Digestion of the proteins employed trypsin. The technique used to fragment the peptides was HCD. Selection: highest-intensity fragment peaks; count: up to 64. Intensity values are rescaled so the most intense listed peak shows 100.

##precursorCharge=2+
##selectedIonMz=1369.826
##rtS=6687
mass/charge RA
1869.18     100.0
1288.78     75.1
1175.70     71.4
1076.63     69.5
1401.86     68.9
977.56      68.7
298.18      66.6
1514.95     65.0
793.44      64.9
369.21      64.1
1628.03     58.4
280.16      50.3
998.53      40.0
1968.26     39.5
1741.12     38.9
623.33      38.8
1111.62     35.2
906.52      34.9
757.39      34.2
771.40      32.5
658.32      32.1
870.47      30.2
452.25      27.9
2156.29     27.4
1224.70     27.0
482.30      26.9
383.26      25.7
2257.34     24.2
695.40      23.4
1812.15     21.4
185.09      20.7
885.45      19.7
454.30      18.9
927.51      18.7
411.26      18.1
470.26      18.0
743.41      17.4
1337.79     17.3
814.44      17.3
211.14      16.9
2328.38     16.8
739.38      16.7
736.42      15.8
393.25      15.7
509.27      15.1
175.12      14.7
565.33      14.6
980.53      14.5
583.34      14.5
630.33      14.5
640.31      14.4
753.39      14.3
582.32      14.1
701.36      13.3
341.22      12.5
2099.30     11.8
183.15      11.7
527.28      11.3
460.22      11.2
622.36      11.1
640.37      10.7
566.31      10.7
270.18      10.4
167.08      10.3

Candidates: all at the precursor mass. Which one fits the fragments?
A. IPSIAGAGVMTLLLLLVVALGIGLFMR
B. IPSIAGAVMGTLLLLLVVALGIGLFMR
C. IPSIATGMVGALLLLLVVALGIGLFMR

Choose C, IPSIATGMVGALLLLLVVALGIGLFMR.

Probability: 99%
Matched peaks: 167.08 [int. PS-H2O], 175.12 [y1], 183.15 [a2], 185.09 [int. PS], 211.14 [b2], 270.18 [a3], 280.16 [b3-H2O], 298.18 [b3], 341.22 [int. VGAL], 369.21 [int. PSIA], 383.26 [a4], 393.25 [b4-H2O], 411.26 [b4], 454.30 [a5], 470.26 [int. PSIAT], 482.30 [b5], 527.28 [int. PSIATG], 565.33 [b6-H2O], 566.31 [y4], 583.34 [b6], 623.33 [y5], 640.37 [b7], 736.42 [y6], 743.41 [a8], 753.39 [b8-H2O], 771.40 [b8], 793.44 [y7], 870.47 [b9], 906.52 [y8], 977.56 [y9], 980.53 [b11-H2O], 998.53 [b11], 1076.63 [y10], 1111.62 [b12], 1175.70 [y11], 1224.70 [b13], 1288.78 [y12], 1337.79 [b14], 1401.86 [y13], 1514.95 [y14], 1628.03 [y15], 1741.12 [y16], 1812.15 [y17], 1869.18 [y18], 2156.29 [y21], 2257.34 [y22], 2328.38 [y23]